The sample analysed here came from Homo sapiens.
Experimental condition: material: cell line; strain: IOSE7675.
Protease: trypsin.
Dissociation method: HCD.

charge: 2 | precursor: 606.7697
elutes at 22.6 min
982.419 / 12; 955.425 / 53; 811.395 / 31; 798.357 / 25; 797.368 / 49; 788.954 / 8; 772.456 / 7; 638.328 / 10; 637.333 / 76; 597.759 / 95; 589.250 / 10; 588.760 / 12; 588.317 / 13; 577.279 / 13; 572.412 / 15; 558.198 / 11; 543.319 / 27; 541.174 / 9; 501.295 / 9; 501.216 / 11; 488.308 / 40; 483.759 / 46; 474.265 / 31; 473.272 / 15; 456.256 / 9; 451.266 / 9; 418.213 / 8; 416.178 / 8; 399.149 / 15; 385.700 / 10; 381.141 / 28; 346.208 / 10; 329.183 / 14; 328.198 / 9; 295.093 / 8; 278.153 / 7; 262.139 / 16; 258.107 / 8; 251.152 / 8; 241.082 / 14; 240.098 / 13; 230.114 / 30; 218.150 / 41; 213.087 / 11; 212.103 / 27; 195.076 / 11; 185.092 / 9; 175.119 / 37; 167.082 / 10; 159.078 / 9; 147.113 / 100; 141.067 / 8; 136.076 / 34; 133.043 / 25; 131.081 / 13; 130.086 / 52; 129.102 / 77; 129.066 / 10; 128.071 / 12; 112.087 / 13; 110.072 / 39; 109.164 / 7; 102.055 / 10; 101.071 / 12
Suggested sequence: QEGTC[+57.0215]YQQAK (0.99)
Modifications: carbamidomethylation on C5; Calculated mass: 1211.5241 Da; Error: +0.6 ppm; Bonds covered: 7 of 9; Residues the ladder does not order: Q1-E2, G3-T4
Assigned peaks: 101.071 (a1); 102.055 (imm. E); 129.102 (y1-18); 130.086 (y1-17); 131.081 (int. GT-28); 133.043 (imm. C(cam)); 136.076 (imm. Y); 141.067 (int. GT-18); 147.113 (y1); 159.078 (int. GT); 218.150 (y2); 230.114 (a2); 240.098 (b2-18); 241.082 (b2-17); 258.107 (b2); 328.198 (y3-18); 329.183 (y3-17); 346.208 (y3); 399.149 (b4-17); 416.178 (b4); 456.256 (y4-18); 474.265 (y4); 558.198 (b5-18); 597.759 (precursor-18^2); 637.333 (y5); 797.368 (y6); 955.425 (y8)